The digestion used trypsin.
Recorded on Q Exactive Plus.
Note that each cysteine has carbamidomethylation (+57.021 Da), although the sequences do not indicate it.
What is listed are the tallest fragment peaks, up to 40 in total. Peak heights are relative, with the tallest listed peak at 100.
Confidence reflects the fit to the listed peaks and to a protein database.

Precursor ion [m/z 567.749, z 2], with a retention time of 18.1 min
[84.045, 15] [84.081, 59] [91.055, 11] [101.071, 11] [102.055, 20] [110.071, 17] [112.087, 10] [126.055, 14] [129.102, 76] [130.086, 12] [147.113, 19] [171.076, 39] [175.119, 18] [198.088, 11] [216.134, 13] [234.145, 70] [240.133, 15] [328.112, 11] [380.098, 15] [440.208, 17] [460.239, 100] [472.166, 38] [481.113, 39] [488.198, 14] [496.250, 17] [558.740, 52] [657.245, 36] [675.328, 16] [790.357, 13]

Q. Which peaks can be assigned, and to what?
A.
147.113: y1
234.145: y2
460.239: y4
675.328: y6
790.357: y7
129.102: y1-H2O
130.086: y1-NH3
216.134: y2-H2O
198.088: b2-H2O
328.112: b3-NH3
657.245: b6-H2O
101.071: a1
558.740: p-H2O 2+
84.045: immonium E-H2O
84.081: immonium K-NH3
102.055: immonium E

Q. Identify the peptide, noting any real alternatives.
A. QSEDTNPESK, probability 0.99

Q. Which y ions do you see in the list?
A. y1, y2, y4, y6 and y7.

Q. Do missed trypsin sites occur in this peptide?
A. No missed sites.

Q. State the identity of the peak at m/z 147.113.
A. Peak m/z 147.113 -> y1: the last residue (K), charge 1+.